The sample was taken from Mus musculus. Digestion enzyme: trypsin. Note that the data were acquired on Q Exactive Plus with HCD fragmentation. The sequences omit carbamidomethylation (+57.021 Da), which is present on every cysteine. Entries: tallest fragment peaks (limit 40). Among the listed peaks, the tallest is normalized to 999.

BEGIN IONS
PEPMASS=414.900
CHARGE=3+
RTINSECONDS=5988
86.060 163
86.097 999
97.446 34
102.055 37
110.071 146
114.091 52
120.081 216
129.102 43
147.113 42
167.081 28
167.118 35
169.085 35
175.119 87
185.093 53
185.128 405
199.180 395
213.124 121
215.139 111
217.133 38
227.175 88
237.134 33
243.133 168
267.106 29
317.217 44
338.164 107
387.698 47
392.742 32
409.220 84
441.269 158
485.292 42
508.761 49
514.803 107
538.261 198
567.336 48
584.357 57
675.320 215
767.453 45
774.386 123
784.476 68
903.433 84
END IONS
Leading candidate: LILEVHQ(+0.98)FSR
Estimated probability: 99%
Also possible: nothing close
PTMs: deamidation on Q7 | Theoretical neutral mass: 1241.6768 Da | Source protein: Spectrin beta chain, non-erythrocytic 1 (Sptbn1, Q62261) | Residues: 2015-2024 | Neutral mass: 1241.678 Da | Stretches of unproven order: F8-S9
Fragment ions: 86.10 = imm L/I | 102.06 = imm E | 110.07 = imm H | 120.08 = imm F | 175.12 = y1 | 199.18 = a2 | 215.14 = int LE-CO | 227.18 = b2 | 237.13 = int VH | 243.13 = int LE | 267.11 = int HQ(+0.98) | 338.16 = y5²⁺ | 387.70 = y6²⁺ | 409.22 = y3 | 508.76 = y8²⁺ | 538.26 = y4 | 675.32 = y5 | 774.39 = y6 | 903.43 = y7